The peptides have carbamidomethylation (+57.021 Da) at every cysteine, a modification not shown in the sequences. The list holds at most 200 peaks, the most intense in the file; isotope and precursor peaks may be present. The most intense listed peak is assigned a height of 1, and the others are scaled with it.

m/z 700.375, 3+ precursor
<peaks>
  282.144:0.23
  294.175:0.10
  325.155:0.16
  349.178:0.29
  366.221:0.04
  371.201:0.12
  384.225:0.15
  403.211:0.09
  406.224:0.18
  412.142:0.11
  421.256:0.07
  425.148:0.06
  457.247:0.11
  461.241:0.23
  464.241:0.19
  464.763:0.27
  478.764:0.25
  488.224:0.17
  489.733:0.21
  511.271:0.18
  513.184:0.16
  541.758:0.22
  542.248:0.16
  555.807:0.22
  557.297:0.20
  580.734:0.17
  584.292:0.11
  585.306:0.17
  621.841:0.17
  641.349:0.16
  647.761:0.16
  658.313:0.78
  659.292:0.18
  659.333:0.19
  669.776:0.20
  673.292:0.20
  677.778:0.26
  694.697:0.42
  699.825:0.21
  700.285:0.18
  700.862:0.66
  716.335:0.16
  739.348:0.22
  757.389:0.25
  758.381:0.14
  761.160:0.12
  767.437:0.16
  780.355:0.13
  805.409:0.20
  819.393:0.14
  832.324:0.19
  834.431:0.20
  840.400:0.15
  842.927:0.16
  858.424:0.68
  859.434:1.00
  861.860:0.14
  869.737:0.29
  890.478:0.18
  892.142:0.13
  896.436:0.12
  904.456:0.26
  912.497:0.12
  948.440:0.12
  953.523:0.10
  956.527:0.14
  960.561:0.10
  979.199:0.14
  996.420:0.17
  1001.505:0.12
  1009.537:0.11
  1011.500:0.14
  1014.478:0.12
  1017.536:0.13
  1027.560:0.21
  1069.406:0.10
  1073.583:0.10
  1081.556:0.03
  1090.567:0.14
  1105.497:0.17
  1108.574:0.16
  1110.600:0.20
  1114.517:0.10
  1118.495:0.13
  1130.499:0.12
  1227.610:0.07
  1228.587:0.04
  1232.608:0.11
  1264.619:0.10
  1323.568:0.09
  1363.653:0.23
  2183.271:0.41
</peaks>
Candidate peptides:
1. KGTKPPSPYATITVGETSHK (high)
Theoretical neutral mass: 2098.1059 Da
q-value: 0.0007
Protein: Extended synaptotagmin-1 (Esyt1, Q3U7R1)
Location: 801-820
Organism: Mus musculus
Residues whose order the peaks leave open: K1-K4, P5-Y9, T11-I12, G15-T17, S18-K20
Labelled peaks: 282.144 -> internal-PPS, 371.201 -> y3, 384.225 -> internal-GTKP, 478.764 -> b9(2+), 555.807 -> b11-18(2+), 658.313 -> y6, 694.697 -> precursor-17(3+), 757.389 -> y7, 834.431 -> y16-17(2+), 842.927 -> y16(2+), 858.424 -> y8, 953.523 -> y9-18, 956.527 -> b9, 1009.537 -> b10-18, 1027.560 -> b10, 1110.600 -> b11-18

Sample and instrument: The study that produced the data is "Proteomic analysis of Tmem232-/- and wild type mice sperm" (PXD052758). In terms of species, the sample is from Mus musculus. The sample: material: sperm from caudal epididymis; time: 8 weeks old; multiplexed genotypes: Tmem232 knockout and wild type. The protease here was trypsin. Spectra from timsTOF Pro. Where isotope peaks gave a fragment's charge, it was converted to its singly charged m/z.